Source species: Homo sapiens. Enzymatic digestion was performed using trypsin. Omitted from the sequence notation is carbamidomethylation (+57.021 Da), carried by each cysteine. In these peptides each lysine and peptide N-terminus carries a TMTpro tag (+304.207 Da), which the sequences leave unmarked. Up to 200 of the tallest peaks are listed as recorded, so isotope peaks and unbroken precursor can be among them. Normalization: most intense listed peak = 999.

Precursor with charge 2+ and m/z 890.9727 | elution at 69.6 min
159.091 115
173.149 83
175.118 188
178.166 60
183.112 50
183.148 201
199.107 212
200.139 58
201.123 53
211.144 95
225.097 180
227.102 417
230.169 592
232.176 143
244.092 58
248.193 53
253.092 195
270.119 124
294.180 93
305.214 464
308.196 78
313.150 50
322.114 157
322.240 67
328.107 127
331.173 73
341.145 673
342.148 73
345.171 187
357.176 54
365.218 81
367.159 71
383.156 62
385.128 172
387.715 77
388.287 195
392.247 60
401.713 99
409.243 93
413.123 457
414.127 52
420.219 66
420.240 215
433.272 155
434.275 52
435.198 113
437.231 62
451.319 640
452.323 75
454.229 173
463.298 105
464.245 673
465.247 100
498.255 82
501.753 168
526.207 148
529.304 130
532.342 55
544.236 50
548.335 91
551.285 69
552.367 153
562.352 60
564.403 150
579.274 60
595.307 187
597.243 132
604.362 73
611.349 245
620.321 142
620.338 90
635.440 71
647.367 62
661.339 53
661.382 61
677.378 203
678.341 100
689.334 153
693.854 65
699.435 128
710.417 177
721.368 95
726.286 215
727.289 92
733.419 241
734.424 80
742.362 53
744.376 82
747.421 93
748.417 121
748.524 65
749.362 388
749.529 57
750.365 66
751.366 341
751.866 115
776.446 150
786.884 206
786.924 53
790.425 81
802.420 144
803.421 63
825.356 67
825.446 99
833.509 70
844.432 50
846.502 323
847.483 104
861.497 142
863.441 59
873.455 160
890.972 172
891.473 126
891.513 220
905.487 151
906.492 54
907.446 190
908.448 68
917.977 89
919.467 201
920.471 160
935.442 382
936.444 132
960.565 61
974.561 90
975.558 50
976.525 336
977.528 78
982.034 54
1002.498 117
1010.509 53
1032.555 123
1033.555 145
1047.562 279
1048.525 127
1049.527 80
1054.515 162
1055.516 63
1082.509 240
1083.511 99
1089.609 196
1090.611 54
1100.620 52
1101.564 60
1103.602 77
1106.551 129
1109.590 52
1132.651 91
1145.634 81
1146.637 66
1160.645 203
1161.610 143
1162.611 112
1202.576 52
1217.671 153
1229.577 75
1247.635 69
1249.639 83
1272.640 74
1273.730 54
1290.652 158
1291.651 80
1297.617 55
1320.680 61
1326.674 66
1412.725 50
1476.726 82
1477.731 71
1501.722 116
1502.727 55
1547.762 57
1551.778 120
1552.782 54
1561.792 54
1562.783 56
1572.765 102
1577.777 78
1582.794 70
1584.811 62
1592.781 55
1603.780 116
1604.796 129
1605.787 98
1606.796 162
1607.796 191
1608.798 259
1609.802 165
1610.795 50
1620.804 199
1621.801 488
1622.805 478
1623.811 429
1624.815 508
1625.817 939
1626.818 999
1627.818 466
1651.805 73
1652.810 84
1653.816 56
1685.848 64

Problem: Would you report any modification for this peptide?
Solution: No, none.

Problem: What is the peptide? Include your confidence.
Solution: DAEEWFFTK - secure

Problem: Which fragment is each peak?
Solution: y1 (451.319); y2 (552.367); y3 (699.435); y4 (846.502); b1 (420.240); b3 (620.321); b4 (749.362); b5 (935.442); b6 (1082.509); b7 (1229.577); a1 (392.247); a4 (721.368); a5 (907.446); a6 (1054.515); prec^2+ (890.972); immonium W (159.091); whole tag (305.214); y1 M+1 (452.323); b4 M+1 (750.365); prec^2+ M+1 (891.473); a5 M+1 (908.448); b5 M+1 (936.444); a6 M+1 (1055.516); b6 M+1 (1083.511)

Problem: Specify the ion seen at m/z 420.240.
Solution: m/z 420.240 represents b1, namely the first residue (D), charge 1+.

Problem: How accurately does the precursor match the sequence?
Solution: The theoretical value, m/z 890.9737, yields a relative error of -1.1 ppm.

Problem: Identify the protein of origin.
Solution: Keratin, type I cytoskeletal 14 (KRT14, P02533), residues 301 to 309.